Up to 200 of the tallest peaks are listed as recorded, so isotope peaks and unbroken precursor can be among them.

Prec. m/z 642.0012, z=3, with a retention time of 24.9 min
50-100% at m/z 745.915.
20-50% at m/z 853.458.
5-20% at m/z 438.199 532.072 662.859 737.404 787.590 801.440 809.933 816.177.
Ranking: {"M(ox)ASQPAGNNARPPTVQIR": "tentative"}
Ions assigned: y14-NH3 2+ (737.404); y14 2+ (745.915); y15-NH3 2+ (801.440); y15 2+ (809.933); y16 2+ (853.458)

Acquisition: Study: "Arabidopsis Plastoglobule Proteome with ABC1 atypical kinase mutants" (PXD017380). organism=Arabidopsis thaliana. Proteins were proteolysed with trypsin. Instrument | Q Exactive.